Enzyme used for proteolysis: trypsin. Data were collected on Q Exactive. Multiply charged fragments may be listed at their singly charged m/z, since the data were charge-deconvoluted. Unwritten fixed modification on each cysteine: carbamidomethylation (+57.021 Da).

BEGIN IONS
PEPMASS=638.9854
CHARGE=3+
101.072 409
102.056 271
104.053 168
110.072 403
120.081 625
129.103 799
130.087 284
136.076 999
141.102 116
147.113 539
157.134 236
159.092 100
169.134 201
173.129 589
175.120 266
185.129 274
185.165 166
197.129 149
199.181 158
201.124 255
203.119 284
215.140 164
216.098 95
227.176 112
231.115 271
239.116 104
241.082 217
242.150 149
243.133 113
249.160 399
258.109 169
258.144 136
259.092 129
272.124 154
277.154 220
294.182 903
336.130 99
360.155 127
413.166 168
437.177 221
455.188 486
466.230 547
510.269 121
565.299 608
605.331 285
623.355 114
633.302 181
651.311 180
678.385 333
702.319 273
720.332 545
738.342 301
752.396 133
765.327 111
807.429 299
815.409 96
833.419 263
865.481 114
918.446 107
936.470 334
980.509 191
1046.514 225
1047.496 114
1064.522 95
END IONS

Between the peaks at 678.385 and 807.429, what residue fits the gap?
A residue mass of 129.043, that of glutamate (E), matches the observed gap of 129.044.

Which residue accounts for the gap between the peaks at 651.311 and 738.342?
The difference is 87.031, which corresponds to serine (S), residue mass 87.032.

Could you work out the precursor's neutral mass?
Evaluating 3 × (m/z − 1.00728) gives 1913.934 Da.

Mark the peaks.
101.072: Q immonium, 102.056: a1, 110.072: H immonium, 120.081: F immonium, 129.103: y1-H2O, 130.087: y1-NH3, 147.113: y1, 169.134: int(PV-CO), 173.129: int(SI-CO), 197.129: int(PV), 201.124: int(SI), 215.140: int(EI-CO), 239.116: int(HT), 241.082: int(EE-H2O), 242.150: int(IQ), 243.133: int(EI), 258.109: int(QE), 259.092: int(EE), 272.124: int(VGD), 277.154: y2-NH3, 294.182: y2, 336.130: b3-H2O, 437.177: b4-H2O, 455.188: b4, 466.230: y4, 565.299: y5, 651.311: b6, 678.385: y6, 720.332: b7-H2O, 738.342: b7, 807.429: y7, 833.419: b8-H2O, 936.470: y8, 1046.514: y9-H2O, 1047.496: y9-NH3, 1064.522: y9

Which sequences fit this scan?
1. ESHTPVSIQEEIVGDFK (confidence 0.99)

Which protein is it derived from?
Nucleosome-remodeling factor subunit BPTF (BPTF, Q12830), residues 736 to 752.

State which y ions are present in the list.
y1, y2, y4, y5, y6, y7, y8 and y9.

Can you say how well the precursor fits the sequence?
Calculation gives m/z 638.9863, hence an error of -1.4 ppm.

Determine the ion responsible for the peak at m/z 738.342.
m/z 738.342, ion b7, the first 7 residues (ESHTPVS), charge 1+.